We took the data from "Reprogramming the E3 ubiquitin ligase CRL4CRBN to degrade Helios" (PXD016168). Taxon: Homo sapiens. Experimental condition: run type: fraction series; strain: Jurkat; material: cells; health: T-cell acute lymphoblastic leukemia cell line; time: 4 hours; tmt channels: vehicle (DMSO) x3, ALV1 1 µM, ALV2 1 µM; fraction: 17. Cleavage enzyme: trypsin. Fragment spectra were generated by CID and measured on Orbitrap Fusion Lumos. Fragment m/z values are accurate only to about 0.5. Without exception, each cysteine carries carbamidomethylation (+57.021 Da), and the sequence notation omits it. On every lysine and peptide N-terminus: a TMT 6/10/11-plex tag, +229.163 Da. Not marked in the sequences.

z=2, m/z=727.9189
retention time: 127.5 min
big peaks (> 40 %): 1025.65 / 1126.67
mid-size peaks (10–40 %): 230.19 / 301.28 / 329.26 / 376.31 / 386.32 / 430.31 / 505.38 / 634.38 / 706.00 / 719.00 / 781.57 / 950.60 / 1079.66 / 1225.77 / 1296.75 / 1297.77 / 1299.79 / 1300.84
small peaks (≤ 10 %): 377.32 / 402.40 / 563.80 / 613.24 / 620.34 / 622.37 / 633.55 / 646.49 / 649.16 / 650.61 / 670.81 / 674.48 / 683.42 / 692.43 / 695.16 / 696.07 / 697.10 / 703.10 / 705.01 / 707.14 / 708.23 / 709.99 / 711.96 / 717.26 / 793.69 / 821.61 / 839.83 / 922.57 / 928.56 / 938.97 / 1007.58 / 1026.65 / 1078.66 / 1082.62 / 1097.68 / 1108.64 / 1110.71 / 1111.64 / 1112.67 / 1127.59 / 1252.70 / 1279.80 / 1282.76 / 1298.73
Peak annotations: 376.31 -> y1 +K, 505.38 -> y2 +E, 634.38 -> y3 +E, 781.57 -> y4 +F, 928.56 -> y5 +F, 1025.65 -> y6 +P, 1126.67 -> y7 +T, 329.26 -> b1 +V, 430.31 -> b2 +T, 674.48 -> b4 +PF, 821.61 -> b5 +F, 950.60 -> b6 +E, 1079.66 -> b7 +E, 1007.58 -> y6-H2O, 1108.64 -> y7-H2O, 301.28 -> a1, 402.40 -> a2, 646.49 -> a4, 922.57 -> a6, 719.00 -> precursor-H2O²⁺, 377.32 -> y1 13C, 1026.65 -> y6 13C, 1127.59 -> y7 13C
Peptide matches:
1) VTPFFEEK (prob. 99%)
Molecular formula: C64[13C]8H109N11[15N]2O18; Monoisotopic mass: 1453.8223 Da; Explained intensity: 59%; Bond coverage: 7 of 7; Taxon: Homo sapiens; Termini: one end was not made by the enzyme